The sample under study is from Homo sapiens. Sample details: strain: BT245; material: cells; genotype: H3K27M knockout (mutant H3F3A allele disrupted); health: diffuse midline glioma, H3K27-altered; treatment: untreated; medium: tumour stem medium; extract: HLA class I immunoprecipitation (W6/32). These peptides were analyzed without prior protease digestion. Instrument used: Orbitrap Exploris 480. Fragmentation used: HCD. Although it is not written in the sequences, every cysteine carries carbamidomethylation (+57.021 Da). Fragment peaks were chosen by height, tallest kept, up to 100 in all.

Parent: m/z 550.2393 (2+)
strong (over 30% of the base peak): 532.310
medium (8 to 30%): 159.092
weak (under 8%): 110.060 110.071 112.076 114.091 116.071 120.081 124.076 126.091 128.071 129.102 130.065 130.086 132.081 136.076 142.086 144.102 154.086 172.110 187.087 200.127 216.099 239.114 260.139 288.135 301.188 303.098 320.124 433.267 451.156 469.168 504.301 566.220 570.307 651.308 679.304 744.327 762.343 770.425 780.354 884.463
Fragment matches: 110.071 is immonium H | 159.092 is immonium W | 239.114 is b2 | 320.124 is y2 | 451.156 is b4-H2O | 469.168 is b4 | 566.220 is b5 | 651.308 is a6 | 679.304 is b6 | 762.343 is b7-H2O | 780.354 is b7
Putative peptide: HTDDPLTWD
Reliability: secure, 99%
Chemical formula: C48H66N12O18
Theoretical neutral mass: 1098.4618 Da
Error: +2.0 ppm
Matched intensity: 22%
Bond coverage: 5 of 8
Organism: Homo sapiens
Observed mass: 1098.464 Da